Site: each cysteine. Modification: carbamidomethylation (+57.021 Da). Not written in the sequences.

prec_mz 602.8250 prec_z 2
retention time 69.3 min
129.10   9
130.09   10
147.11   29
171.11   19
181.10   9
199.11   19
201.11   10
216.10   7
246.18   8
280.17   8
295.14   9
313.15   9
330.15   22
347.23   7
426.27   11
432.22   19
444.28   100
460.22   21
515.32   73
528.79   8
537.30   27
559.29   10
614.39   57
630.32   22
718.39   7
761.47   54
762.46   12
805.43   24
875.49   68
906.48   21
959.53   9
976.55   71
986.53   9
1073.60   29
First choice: MPTNFVAPTVK
Certainty: 0.99
Formula: C55H89N13O15S
Theoretical neutral mass: 1203.6322 Da
Precursor mass error: +2.7 ppm
Bonds covered: 9 of 10
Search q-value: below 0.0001
Taxon: Homo sapiens
Neutral mass: 1203.635 Da
Order not shown by the fragments: N4-F5
Peak identities: y1 147.11 | y2 246.18 | y3 347.23 | y4 444.28 | y5 515.32 | y6 614.39 | y8 875.49 | y9 976.55 | y10 1073.60 | y10(2+) 537.30 | b3 330.15 | y1-H2O 129.10 | y1-NH3 130.09 | y4-H2O 426.27 | y10-NH3(2+) 528.79 | a2 201.11 | int. VA 171.11 | int. PT-H2O 181.10 | int. PT 199.11 | int. TN 216.10 | int. PTN-H2O 295.14 | int. PTN 313.15 | int. NFVA 432.22 | int. PTNF 460.22 | int. PTNFVA 630.32

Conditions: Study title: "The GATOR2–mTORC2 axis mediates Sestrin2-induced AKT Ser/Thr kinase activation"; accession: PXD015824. The sample under study is from Homo sapiens. Sample conditions: strain: HepG2; material: cell lysate; extract: anti-Flag pull-down; time: 24 h after adenovirus. The protease used was trypsin. The spectra come from Orbitrap Fusion, and fragmentation was by HCD.